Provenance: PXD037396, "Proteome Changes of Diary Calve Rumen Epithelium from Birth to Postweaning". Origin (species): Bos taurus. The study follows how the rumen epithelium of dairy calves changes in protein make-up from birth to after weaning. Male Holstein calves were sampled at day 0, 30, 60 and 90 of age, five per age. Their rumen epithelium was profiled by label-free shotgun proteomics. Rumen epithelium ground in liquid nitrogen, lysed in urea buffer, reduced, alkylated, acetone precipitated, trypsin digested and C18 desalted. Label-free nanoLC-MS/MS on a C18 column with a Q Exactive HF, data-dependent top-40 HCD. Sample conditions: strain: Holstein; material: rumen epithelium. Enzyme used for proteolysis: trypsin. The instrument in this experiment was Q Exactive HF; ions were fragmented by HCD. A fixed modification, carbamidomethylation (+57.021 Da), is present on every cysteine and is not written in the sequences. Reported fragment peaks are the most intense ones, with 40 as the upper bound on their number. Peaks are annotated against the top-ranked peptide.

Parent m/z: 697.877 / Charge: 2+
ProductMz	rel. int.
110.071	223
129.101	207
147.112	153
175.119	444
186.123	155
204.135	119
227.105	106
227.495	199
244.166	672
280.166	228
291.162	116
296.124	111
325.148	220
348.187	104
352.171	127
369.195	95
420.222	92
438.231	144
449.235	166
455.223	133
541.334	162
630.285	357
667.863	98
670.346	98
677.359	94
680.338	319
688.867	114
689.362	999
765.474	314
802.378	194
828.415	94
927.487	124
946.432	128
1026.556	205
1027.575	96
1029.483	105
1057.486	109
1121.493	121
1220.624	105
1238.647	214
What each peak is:
m/z 110.071: imm. H
m/z 175.119: y1
m/z 352.171: y3-NH3
m/z 369.195: y3
m/z 630.285: b6
m/z 688.867: p-H2O++
m/z 689.362: p-NH3++
m/z 765.474: y7
m/z 828.415: b8
m/z 927.487: b9
m/z 1026.556: b10
m/z 1220.624: b12
m/z 1238.647: y12
Ranking: {"RASAEDVVVVHGR": 0.99}
Mods: none | Molecular formula: C58H99N21O19 | Calculated monoisotopic mass: 1393.7426 Da | Share of listed intensity explained: 43% | Bond coverage: 6 of 12 | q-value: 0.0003 | Protein's organism: Bos taurus